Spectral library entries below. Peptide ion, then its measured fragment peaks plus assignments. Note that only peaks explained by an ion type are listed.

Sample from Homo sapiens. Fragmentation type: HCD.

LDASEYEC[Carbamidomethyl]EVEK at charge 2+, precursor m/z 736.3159
102.055	7	Imm-E
129.102	27	y1-H2O
130.086	6	y1-NH3
136.075	31	Imm-Y
147.112	18	y1
159.076	16	int. AS
187.071	14	int. DA
201.123	31	a2
217.081	14	int. SE
229.118	100	b2
256.092	15	int. DAS-H2O
258.144	14	y2-H2O
274.103	10	int. DAS
276.155	16	y2
290.080	12	int. EC[Carbamidomethyl]
300.155	13	b3
369.178	6	b4-H2O
375.223	14	y3
504.264	6	y4
664.298	24	y5
793.337	25	y6
956.399	35	y7
1085.432	15	y8
1172.470	19	y9
1243.496	12	y10
Probability: 99%

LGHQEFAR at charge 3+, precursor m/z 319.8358
110.072	16	Imm-H
120.082	14	Imm-F
158.093	6	y1-NH3
167.093	21	int. GH-CO
175.120	23	y1
195.089	100	int. GH
229.130	5	y2-NH3
246.157	29	y2
258.109	3	int. QE
266.126	3	int. HQ
290.162	3	b3-H2O
308.174	6	b3
316.662	8	y5-H2O(2+)
323.147	12	int. GHQ
376.200	3	y3-NH3
393.226	36	y3
394.197	8	y6(2+)
413.703	4	y7-H2O(2+)
414.196	26	y7-NH3(2+)
422.708	68	y7(2+)
452.191	6	int. GHQE
504.259	5	y4-H2O
522.269	31	y4
632.318	13	y5-H2O
633.304	29	y5-NH3
650.328	85	y5
Probability: 99%

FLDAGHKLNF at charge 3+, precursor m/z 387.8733
110.072	4	Imm-H
120.081	100	Imm-F
159.076	9	int. DA-CO
166.086	8	y1
187.071	4	int. DA
195.088	2	int. GH
201.123	4	int. LD-CO
229.118	7	int. LD
233.165	19	a2
261.160	2	b2
280.130	2	y2
329.688	2	y5(2+)
358.198	5	y6(2+)
381.151	3	int. DAGH
393.716	6	y7(2+)
436.268	2	int. GHKL
442.224	2	y8-H2O(2+)
442.714	2	y8-NH3(2+)
451.229	7	y8(2+)
507.773	5	y9(2+)
521.307	4	y4
658.369	3	y5
715.389	4	y6
786.425	3	y7
901.450	3	y8
Probability: 99%